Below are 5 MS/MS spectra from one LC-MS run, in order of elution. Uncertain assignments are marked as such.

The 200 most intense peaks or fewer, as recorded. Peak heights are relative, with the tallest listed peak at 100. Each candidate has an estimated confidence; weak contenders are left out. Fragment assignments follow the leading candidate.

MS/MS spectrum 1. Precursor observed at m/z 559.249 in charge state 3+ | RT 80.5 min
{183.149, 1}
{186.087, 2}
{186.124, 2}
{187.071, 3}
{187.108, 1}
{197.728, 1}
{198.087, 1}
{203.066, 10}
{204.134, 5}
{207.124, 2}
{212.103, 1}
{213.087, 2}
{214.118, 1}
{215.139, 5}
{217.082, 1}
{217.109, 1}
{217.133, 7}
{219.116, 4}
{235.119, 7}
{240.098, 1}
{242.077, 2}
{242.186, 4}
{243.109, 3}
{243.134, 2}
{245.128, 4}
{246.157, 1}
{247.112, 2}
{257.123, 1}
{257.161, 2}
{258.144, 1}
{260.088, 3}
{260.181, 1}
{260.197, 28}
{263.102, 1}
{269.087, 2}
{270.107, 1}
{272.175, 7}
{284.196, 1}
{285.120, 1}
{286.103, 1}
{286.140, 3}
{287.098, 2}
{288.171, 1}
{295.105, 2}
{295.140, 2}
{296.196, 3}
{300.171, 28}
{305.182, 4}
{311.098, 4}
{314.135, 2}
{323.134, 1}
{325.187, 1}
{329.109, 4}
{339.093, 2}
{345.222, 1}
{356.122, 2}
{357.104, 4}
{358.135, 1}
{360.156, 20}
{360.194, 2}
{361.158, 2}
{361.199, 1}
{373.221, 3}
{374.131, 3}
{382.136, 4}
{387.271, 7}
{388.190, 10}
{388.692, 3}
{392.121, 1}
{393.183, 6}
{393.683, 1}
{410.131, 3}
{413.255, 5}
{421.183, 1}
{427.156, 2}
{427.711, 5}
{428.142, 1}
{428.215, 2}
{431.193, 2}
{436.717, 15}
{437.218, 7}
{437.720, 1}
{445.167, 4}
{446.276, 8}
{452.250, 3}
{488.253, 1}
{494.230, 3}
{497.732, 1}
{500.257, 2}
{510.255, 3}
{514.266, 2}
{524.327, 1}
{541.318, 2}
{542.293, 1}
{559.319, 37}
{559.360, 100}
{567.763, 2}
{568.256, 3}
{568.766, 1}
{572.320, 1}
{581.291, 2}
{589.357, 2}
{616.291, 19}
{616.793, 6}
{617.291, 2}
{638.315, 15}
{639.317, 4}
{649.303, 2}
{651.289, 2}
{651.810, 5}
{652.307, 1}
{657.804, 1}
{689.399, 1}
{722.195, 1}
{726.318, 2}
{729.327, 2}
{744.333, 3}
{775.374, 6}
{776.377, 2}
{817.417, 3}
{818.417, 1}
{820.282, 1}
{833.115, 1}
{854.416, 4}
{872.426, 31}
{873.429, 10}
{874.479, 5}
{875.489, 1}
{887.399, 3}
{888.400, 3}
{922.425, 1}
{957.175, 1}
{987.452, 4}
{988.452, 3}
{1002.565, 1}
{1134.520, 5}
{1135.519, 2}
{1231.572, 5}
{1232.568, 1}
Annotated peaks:
872.426 y8
360.156 internal-PFD
616.291 y11²⁺
436.717 y8²⁺
638.315 y6
203.066 b2
388.190 y7²⁺
873.429 y8 isotope
437.218 y8²⁺ isotope
775.374 y7
616.793 y11²⁺ isotope
427.711 y8-H2O²⁺
1231.572 y11
204.134 y2
651.810 y12²⁺
1134.520 y10
357.104 b4-NH3
854.416 y8-H2O
987.452 y9
445.167 b5
639.317 y6 isotope
305.182 y3
452.250 y4
260.088 b3
388.692 y7²⁺ isotope
374.131 b4
988.452 y9 isotope
494.230 y9²⁺
243.109 internal-GNA
431.193 internal-APFD
617.291 y11²⁺ 2nd isotope
567.763 y10²⁺
361.158 internal-PFD isotope
287.098 internal-DGN
428.215 y8-H2O²⁺ isotope
427.156 b5-H2O
651.289 internal-PFDPHG
1135.519 y10 isotope
242.077 b3-H2O
356.122 b4-H2O
186.124 y2-H2O
581.291 y5
776.377 y7 isotope
652.307 y12²⁺ isotope
1232.568 y11 isotope
358.135 internal-DGNA
421.183 internal-PHGE
437.720 y8²⁺ 2nd isotope
428.142 b5-NH3
187.108 y2-NH3
Best match: SDGNAPFDPHGEFTGK
Confidence: 0.99
Close rivals: n/a
Modified residues: none | Monoisotopic mass: 1674.7274 Da | Share of listed intensity explained: 39% | Bonds covered: 13 of 15 | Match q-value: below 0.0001 | Source protein: Spermatogenesis-associated protein 20-like TRX domain-containing protein (CT1279, Q8KCX8) | Protein positions: 371-386 | Neutral mass: 1674.725 Da | Stretches of unproven order: S1-D2, G15-K16
Further peaks fit a co-eluting peptide: M[+15.9949]VLPDTLGTGGDSHTR/3 at m/z 558.27, with b2 247.112, b3 360.194, y4 500.257, y7 729.327, y9 887.399

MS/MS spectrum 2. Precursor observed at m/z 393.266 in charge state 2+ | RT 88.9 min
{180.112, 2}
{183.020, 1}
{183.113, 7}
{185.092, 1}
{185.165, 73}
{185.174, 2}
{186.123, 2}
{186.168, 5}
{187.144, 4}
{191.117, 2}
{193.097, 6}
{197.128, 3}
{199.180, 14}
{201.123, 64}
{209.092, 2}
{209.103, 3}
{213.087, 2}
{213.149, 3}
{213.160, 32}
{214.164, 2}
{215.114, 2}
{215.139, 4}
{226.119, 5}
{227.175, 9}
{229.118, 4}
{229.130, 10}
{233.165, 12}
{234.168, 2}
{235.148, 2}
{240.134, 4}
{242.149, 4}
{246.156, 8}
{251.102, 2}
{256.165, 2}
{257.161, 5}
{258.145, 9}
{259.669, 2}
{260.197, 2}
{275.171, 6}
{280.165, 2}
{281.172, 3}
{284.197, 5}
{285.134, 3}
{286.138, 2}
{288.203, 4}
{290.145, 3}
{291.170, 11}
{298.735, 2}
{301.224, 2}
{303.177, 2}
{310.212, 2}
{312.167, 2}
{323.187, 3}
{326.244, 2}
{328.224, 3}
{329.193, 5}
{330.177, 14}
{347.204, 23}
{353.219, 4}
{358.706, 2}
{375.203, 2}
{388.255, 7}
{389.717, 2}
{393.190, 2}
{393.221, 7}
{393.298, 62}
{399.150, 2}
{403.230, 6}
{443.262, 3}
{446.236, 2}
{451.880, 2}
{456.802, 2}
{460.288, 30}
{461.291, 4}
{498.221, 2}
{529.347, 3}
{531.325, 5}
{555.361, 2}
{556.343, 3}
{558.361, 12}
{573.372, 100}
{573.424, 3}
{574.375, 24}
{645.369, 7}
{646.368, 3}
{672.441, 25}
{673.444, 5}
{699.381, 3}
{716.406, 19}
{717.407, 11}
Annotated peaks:
573.372 y5
185.165 a2
213.160 b2
460.288 y4
672.441 y6
574.375 y5 isotope
347.204 y3
199.180 internal-LI-CO
330.177 y3-NH3
229.130 y2-NH3
227.175 internal-LI
246.156 y2
186.168 a2 isotope
329.193 y3-H2O
673.444 y6 isotope
461.291 y4 isotope
215.139 internal-IT
187.144 internal-IT-CO
443.262 y4-NH3
197.128 internal-IT-H2O
328.224 internal-LIT
556.343 y5-NH3
326.244 b3
214.164 b2 isotope
555.361 y5-H2O
310.212 internal-LIT-H2O
Best match: IVLITAR
Confidence: 0.99
Close rivals: n/a
Modified residues: none | Monoisotopic mass: 784.5171 Da | Share of listed intensity explained: 52% | Bonds covered: 5 of 6 | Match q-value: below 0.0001 | Source protein: Nudix/MutT family protein (CT0729, Q8KEG0) | Protein positions: 22-28 | Neutral mass: 784.517 Da | Stretches of unproven order: A6-R7
Further peaks fit a co-eluting peptide: FLTVANKLDR/3 at m/z 392.90, with y2 290.145, y3 403.230, y4 531.325, y5 645.369, y6 716.406

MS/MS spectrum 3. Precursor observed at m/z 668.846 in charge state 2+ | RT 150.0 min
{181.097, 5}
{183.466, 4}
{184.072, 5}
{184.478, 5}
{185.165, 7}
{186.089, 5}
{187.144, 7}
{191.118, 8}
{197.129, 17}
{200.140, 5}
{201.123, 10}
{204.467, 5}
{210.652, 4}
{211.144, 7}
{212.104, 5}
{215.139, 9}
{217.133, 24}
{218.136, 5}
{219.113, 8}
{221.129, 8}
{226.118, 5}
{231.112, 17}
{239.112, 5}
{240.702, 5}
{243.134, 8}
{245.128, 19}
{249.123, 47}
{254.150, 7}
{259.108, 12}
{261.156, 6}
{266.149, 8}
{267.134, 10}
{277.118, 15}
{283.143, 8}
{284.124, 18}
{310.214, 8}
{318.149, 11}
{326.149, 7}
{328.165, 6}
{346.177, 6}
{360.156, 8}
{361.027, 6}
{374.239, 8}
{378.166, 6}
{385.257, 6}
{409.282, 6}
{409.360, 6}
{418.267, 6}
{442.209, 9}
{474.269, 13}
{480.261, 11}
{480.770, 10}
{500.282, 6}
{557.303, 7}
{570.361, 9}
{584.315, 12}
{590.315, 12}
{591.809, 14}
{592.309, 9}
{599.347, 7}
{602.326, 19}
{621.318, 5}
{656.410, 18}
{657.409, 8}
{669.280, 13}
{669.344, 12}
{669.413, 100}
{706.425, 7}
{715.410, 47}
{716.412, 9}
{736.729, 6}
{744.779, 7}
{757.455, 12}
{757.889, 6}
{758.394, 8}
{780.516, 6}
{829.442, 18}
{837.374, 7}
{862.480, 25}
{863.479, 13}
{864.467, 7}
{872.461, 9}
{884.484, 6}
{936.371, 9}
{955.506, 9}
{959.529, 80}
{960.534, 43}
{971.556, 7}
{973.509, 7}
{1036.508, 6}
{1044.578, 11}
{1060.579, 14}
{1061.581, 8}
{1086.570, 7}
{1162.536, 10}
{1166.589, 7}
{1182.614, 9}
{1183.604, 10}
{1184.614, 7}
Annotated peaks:
959.529 y8
715.410 y6
249.123 a2
960.534 y8 isotope
862.480 y7
602.326 y5
277.118 b2
1060.579 y9
863.479 y7 isotope
474.269 y4
584.315 y5-H2O
259.108 b2-H2O
716.412 y6 isotope
1061.581 y9 isotope
360.156 b3-H2O
378.166 b3
346.177 internal-FTP
328.165 internal-FTP-H2O
Best match: EFTPFLQALDR
Confidence: 0.99
Close rivals: n/a
Modified residues: none | Monoisotopic mass: 1335.6823 Da | Share of listed intensity explained: 33% | Bonds covered: 6 of 10 | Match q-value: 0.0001 | Source protein: Uncharacterized protein (CT0759, Q8KED0) | Protein positions: 13-23 | Neutral mass: 1335.677 Da | Stretches of unproven order: E1-F2, A8-R11

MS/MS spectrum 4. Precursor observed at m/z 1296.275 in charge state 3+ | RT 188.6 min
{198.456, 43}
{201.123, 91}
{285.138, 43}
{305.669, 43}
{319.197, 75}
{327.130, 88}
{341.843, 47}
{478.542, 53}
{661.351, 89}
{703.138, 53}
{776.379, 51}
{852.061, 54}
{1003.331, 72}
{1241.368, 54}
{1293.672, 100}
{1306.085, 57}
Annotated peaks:
1293.672 y12
201.123 b2
661.351 y7
327.130 internal-DPN
319.197 y3
776.379 y8
Best match: SLEDPNDIDIIEFREEFGDDMIYQLLDGGLDTAK
Confidence: 0.60
Close rivals: n/a
Neutral mass: 3885.803 Da

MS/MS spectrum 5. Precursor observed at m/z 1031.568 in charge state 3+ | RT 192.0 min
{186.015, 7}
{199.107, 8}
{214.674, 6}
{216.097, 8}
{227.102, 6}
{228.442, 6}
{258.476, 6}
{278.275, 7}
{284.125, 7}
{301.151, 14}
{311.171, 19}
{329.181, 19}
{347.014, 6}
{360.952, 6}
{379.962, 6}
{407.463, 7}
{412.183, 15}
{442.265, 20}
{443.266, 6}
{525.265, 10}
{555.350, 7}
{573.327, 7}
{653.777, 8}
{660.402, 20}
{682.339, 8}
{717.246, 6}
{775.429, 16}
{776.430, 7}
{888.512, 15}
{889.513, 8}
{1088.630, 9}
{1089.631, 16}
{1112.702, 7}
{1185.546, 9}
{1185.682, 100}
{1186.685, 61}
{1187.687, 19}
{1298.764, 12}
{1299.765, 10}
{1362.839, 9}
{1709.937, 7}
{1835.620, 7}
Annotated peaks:
1185.682 y11
1186.685 y11 isotope
442.265 b4
660.402 y6
329.181 b3
1187.687 y11 2nd isotope
311.171 b3-H2O
775.429 y7
412.183 internal-PEGQ
888.512 y8
1298.764 y12
1299.765 y12 isotope
525.265 internal-PEGQL
1088.630 y10
199.107 internal-PE-CO
216.097 internal-SQ
889.513 y8 isotope
555.350 b5
1709.937 y16
284.125 internal-PEG
776.430 y7 isotope
443.266 b4 isotope
227.102 internal-PE
Best match: ISQIIGPVVDVDFPEGQLPSILDALTVTR
Confidence: 0.90
Close rivals: n/a
Modified residues: none | Monoisotopic mass: 3091.6805 Da | Share of listed intensity explained: 74% | Bonds covered: 10 of 28 | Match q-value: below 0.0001 | Source protein: ATP synthase subunit beta 2 (atpD2, Q8KAC9) | Protein positions: 6-34 | Neutral mass: 3091.682 Da | Stretches of unproven order: I1-Q3, G6-F13, P14-Q17, S20-I21, A24-R29

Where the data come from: The sample was sourced from Chlorobaculum tepidum TLS. Conditions of this sample: material: whole cell lysate; time: 40 hours post incubation. Peptides were generated by digestion with trypsin. Ions fragmented via HCD.